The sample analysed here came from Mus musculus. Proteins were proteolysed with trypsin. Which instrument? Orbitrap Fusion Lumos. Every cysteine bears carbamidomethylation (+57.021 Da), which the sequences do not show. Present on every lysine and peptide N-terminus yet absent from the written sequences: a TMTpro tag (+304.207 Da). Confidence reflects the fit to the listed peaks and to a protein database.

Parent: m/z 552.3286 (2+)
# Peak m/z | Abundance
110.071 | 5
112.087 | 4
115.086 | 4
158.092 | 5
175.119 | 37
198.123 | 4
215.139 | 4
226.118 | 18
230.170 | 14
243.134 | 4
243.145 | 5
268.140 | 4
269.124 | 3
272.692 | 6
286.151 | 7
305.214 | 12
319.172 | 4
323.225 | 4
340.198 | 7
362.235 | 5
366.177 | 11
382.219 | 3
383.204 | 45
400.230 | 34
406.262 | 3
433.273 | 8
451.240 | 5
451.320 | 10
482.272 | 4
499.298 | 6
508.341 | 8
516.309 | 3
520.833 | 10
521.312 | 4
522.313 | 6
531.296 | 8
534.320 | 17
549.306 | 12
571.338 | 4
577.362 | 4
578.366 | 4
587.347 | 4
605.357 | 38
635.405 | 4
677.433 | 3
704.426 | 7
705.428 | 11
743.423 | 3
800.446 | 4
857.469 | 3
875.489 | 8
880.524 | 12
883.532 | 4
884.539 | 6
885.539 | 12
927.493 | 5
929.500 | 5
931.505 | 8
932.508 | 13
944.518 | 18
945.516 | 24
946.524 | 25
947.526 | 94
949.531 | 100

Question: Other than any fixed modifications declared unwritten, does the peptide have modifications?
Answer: No modification to report.

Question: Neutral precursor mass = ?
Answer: First m/z − 1.00728, then × 2: 1102.643 Da.

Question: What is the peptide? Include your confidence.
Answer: GATAVPQR 99%

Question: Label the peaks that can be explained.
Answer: 112.087 -> imm R-NH3 | 158.092 -> y1-NH3 | 175.119 -> y1 | 286.151 -> y2-NH3 | 305.214 -> cleaved tag | 362.235 -> b1 | 382.219 -> y3-H2O | 383.204 -> y3-NH3 | 400.230 -> y3 | 433.273 -> b2 | 482.272 -> y4-NH3 | 499.298 -> y4 | 516.309 -> b3-H2O | 534.320 -> b3 | 577.362 -> a4 | 587.347 -> b4-H2O | 605.357 -> b4 | 704.426 -> b5

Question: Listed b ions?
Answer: b1, b2, b3, b4 and b5.

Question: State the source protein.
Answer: WW domain-binding protein 11 (Wbp11, Q923D5), residues 591 to 598.

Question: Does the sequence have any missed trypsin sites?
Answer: No missed sites.